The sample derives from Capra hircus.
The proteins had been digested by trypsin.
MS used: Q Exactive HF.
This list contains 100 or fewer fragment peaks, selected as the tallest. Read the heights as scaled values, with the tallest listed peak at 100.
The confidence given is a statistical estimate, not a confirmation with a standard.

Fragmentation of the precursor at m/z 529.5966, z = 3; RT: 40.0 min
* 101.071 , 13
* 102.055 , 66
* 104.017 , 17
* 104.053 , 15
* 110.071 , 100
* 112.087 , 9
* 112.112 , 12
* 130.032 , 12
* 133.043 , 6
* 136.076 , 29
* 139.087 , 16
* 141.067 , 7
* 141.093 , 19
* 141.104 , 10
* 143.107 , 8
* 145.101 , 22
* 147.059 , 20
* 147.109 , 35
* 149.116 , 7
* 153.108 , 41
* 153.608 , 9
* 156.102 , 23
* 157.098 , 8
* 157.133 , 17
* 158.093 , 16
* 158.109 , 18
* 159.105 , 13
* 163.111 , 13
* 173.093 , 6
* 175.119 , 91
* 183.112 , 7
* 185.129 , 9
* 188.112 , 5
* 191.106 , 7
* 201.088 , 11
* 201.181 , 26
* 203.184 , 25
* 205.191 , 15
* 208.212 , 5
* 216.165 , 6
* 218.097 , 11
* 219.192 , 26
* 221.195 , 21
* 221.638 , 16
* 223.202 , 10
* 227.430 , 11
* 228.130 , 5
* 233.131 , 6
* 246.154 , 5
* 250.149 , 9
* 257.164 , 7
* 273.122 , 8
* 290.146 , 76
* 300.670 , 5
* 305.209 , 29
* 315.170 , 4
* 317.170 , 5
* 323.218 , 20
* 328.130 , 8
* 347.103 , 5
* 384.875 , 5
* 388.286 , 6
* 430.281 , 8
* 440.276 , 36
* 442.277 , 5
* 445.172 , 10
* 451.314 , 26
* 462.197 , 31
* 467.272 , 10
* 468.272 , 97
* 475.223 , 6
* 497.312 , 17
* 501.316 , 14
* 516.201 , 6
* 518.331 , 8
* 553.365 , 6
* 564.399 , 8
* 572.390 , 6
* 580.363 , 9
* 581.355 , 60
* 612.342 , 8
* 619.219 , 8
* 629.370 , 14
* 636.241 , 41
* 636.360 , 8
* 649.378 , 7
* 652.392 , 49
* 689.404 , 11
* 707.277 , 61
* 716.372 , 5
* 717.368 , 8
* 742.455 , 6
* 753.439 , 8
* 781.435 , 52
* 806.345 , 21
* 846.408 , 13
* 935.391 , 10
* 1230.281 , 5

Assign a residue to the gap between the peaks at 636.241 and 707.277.
The distance between the peaks is 71.036, which fits the residue mass of alanine (A), 71.037.

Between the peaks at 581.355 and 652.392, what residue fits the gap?
The separation is 71.037, consistent with alanine (A) at residue mass 71.037.

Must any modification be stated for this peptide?
Yes, the peptide is modified: an iTRAQ 8-plex tag on the N-terminus and propionamide on C7.

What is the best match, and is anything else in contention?
(itraq8)-YLAEVAC(pam)GDDR
ID confidence: 0.90

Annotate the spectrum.
102.055 imm(E), 112.087 imm(R-NH3), 136.076 imm(Y), 158.093 y1-NH3, 175.119 y1, 273.122 y2-NH3, 290.146 y2, 347.103 int. C(pam)GD, 440.276 a1, 445.172 y4-NH3, 462.197 y4, 468.272 b1, 553.365 a2, 581.355 b2, 619.219 y5-NH3, 636.241 y5, 652.392 b3, 707.277 y6, 753.439 a4, 781.435 b4, 806.345 y7, 935.391 y8

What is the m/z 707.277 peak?
mz=707.277; ion=y6; description=the last 6 residues (ACGDDR), charge 1+

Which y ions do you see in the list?
y1, y2, y4, y5, y6, y7 and y8.